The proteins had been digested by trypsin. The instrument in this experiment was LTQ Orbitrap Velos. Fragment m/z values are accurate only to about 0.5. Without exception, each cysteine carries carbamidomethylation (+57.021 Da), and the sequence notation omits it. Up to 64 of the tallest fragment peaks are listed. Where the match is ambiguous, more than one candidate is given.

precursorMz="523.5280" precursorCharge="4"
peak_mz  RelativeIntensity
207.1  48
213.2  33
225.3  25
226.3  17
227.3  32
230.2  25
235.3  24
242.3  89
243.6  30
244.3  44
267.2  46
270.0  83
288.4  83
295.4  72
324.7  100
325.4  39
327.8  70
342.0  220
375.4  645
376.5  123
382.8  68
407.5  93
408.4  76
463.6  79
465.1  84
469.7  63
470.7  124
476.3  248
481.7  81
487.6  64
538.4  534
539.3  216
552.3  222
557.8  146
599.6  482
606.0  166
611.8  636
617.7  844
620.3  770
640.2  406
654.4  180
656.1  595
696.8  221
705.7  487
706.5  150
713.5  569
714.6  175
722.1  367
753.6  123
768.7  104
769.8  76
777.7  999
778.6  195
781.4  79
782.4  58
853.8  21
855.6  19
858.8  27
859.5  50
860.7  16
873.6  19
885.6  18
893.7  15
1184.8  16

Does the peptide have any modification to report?
No, none to report.

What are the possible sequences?
- LKPDVEMERVLDQYSLR 99%

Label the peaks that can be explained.
242.3 is b2, 288.4 is y2, 342.0 is b6++, 375.4 is y3, 376.5 is y3 M+1, 407.5 is b7++, 470.7 is y11+++, 476.3 is b12+++, 538.4 is y4, 539.3 is y4 M+1, 599.6 is b10++, 617.7 is y15+++, 640.2 is y10++, 656.1 is b11++, 696.8 is y11-H2O++ or y11-NH3++, 705.7 is y11++, 713.5 is b12++, 768.7 is b13-H2O++, 777.7 is b13++, 781.4 is y6, 858.8 is b14++